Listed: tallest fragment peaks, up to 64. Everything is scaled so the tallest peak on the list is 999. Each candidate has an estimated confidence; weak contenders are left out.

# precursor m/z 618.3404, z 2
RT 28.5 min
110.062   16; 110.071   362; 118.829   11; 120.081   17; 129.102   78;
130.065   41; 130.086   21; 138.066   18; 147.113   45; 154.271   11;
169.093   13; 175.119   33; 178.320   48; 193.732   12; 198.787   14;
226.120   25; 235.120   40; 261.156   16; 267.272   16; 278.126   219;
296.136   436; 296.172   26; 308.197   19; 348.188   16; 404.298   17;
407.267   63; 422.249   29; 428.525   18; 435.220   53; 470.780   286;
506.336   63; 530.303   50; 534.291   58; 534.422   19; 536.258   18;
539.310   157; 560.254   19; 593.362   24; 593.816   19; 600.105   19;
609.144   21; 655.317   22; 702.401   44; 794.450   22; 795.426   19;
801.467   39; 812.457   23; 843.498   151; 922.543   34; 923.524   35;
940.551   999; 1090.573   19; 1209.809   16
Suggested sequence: SAHPPLVVSSNK
Estimated confidence: confident
Mods: none | Elemental formula: C54H90N16O17 | Precursor error: -0.6 ppm | Share of listed intensity explained: 85% | Cleavages seen: 8 of 11 | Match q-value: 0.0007 | Order taken from the database: S1-A2, P5-V7
Peak assignments: Imm-H at 110.071 | y1-H2O at 129.102 | y1-NH3 at 130.086 | y1 at 147.113 | int(HP) at 235.120 | y2 at 261.156 | b3-H2O at 278.126 | b3 at 296.136 | int(PPL) at 308.197 | y3 at 348.188 | int(PPLV) at 407.267 | y8²⁺ at 422.249 | y4 at 435.220 | y9²⁺ at 470.780 | int(PPLVV) at 506.336 | y10-H2O²⁺ at 530.303 | y5 at 534.291 | y10²⁺ at 539.310 | b7 at 702.401 | b8 at 801.467 | y8 at 843.498 | y9-H2O at 922.543 | y9-NH3 at 923.524 | y9 at 940.551

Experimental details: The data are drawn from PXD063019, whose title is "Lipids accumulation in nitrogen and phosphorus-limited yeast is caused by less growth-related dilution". Species in the dataset: Yarrowia lipolytica and Rhodotorula toruloides. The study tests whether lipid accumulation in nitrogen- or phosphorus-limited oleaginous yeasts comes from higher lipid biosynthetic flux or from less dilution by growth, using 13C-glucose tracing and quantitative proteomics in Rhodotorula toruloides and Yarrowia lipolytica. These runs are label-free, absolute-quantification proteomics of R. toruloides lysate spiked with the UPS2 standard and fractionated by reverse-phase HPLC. Peptides were generated by digestion with trypsin. Spectra were acquired by HCD fragmentation.